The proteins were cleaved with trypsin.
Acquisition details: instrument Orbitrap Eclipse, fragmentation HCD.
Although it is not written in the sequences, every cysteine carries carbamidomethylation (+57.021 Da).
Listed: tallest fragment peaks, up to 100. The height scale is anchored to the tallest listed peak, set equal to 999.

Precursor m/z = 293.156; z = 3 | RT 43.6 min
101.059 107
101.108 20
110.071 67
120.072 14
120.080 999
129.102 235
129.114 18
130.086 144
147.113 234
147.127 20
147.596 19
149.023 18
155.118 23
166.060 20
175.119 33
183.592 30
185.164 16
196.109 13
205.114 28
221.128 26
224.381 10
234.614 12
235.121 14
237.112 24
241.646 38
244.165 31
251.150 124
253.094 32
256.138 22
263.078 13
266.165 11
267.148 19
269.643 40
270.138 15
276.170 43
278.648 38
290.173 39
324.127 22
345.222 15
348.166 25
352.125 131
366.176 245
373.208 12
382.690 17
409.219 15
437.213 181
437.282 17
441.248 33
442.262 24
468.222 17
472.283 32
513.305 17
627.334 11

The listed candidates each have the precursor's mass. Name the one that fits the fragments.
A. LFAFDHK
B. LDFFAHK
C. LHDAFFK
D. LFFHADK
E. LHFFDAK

Candidate C. Matched b and y ions by option: 3 for A, 3 for B, 9 for C, 3 for D and 4 for E.

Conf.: very strong, 99%
Marked peaks: y1 +K at 147.113; y2++ +F at 147.596; y3 +F at 441.248; y3++ at 221.128; y6++ +HDA at 382.690; b2 +LH at 251.150; b3 +D at 366.176; b3++ at 183.592; b4 +A at 437.213; y1-H2O at 129.102; y1-NH3 at 130.086; y2-H2O at 276.170; b3-H2O at 348.166; a4 at 409.219; HD internal at 253.094; HDA internal at 324.127; K immonium at 101.108; H immonium at 110.071; F immonium at 120.080